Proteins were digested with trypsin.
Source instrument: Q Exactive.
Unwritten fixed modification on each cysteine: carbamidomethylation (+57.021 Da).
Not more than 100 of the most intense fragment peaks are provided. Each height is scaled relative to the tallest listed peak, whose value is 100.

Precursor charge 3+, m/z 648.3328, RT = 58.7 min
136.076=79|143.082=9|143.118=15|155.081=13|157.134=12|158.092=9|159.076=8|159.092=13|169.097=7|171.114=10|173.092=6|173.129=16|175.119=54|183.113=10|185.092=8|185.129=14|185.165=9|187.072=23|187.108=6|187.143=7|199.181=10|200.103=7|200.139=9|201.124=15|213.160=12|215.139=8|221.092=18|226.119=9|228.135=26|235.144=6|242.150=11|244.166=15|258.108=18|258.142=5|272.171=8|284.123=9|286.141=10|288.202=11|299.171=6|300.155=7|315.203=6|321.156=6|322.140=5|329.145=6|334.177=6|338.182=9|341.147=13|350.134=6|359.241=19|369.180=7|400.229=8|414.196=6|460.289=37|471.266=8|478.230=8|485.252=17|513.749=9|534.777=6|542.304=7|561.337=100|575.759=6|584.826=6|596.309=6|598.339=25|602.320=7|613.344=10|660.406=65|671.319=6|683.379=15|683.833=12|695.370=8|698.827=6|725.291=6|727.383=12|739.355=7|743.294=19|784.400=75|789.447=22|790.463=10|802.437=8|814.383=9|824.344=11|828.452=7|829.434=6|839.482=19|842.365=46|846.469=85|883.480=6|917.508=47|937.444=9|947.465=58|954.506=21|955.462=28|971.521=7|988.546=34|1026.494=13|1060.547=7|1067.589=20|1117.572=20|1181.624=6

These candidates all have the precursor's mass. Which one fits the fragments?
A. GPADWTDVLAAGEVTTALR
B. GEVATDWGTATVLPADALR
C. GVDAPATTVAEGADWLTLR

Answer: A, GPADWTDVLAAGEVTTALR. Totals of matched b and y ions: 17 for A, 6 for B and 3 for C.

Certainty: firm, 99%
Fragment annotation: 143.082 (internal AA); 155.081 (b2); 157.134 (internal LA-CO); 158.092 (y1-NH3); 159.076 (internal AD-CO); 159.092 (immonium W); 169.097 (internal PA); 173.092 (internal TA); 173.129 (internal VT-CO); 175.119 (y1); 183.113 (internal VT-H2O); 185.129 (internal LA); 185.165 (internal VL-CO); 187.072 (internal AD); 200.103 (internal AAG); 201.124 (internal VT); 213.160 (internal VL); 226.119 (b3); 258.108 (internal AGE); 284.123 (internal PAD); 286.141 (internal GEV); 288.202 (y2); 329.145 (internal AAGE); 341.147 (b4); 359.241 (y3); 460.289 (y4); 561.337 (y5); 660.406 (y6); 725.291 (b7-H2O); 743.294 (b7); 789.447 (y7); 828.452 (y8-H2O); 842.365 (b8); 846.469 (y8); 917.508 (y9); 937.444 (b9-H2O); 955.462 (b9); 971.521 (y10-NH3); 988.546 (y10); 1026.494 (b10)
Likely interfering peptide: IQEGVVSLGLYGEIFYR, charge 3, m/z 648.35; its peaks: 242.150 (b2); 338.182 (y2); 485.252 (y3); 598.339 (y4); 727.383 (y5); 784.400 (y6); 947.465 (y7); 1060.547 (y8); 1117.572 (y9)